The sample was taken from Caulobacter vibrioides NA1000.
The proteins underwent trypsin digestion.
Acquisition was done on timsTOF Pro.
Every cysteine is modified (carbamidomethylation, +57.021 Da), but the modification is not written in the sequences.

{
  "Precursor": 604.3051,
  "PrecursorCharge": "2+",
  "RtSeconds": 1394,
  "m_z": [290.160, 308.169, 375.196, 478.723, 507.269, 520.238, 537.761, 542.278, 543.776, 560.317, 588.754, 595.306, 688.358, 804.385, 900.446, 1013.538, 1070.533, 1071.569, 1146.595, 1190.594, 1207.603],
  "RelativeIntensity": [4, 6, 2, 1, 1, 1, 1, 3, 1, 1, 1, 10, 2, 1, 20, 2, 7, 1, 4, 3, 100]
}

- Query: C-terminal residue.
  R, arginine.

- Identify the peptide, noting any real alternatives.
  HGLPDEIAAER [high, 99%]

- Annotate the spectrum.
  1207.603 (precursor) | 900.446 (y8) | 595.306 (precursor-H2O^2) | 1070.533 (y10) | 308.169 (b3) | 290.160 (b3-H2O) | 688.358 (y6) | 1013.538 (y9) | 375.196 (y3) | 507.269 (y9^2)

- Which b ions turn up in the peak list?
  b3.